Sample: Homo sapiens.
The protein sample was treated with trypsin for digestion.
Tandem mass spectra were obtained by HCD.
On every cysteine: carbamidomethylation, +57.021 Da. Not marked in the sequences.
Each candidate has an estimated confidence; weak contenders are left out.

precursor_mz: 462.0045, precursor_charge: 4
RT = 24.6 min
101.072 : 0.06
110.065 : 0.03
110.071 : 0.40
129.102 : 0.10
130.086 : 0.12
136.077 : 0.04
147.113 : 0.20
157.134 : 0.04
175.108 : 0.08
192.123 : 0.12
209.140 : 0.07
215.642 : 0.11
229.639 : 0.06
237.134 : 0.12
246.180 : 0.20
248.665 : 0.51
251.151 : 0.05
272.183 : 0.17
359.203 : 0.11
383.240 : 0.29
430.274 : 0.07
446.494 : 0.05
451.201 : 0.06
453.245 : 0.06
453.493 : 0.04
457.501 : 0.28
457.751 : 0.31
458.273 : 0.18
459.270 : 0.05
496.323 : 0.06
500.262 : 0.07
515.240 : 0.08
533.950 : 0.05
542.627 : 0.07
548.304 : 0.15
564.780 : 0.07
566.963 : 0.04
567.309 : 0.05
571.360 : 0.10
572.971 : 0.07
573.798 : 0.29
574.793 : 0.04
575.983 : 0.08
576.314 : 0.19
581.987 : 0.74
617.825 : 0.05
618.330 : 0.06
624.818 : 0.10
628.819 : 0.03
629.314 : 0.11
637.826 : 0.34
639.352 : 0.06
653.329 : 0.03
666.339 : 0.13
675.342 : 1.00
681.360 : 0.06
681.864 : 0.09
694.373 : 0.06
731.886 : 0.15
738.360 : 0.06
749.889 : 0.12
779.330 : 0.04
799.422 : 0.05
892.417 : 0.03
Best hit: TTRVLQYRSEDIHVK - 99%
Modifications: none; Precursor error: -0.8 ppm; Bond coverage: 11 of 14; Source protein: Intermembrane lipid transfer protein VPS13C (VPS13C, Q709C8); Protein positions: 2778-2792; Protein's organism: Homo sapiens; Stretches of unproven order: Y7-E10
Peaks accounted for:
101.07 imm. Q
110.07 imm. H
129.10 y1-H2O
130.09 y1-NH3
136.08 imm. Y
147.11 y1
175.11 a2
192.12 y3++
209.14 int HV-CO
229.64 b4++
237.13 int HV
246.18 y2
248.67 y4++
251.15 int IH
359.20 b3
383.24 y3
430.27 a4
457.50 p-H2O++++
457.75 p-NH3++++
458.27 b4
496.32 y4
533.95 b13+++
548.30 y13+++
566.96 b14+++
571.36 b5
573.80 y9++
581.99 y14+++
617.83 b10++
618.33 b10++ M+1
628.82 y10-H2O++
629.31 y10-NH3++
637.83 y10++
666.34 b11-H2O++
675.34 b11++
694.37 y11++
731.89 b12++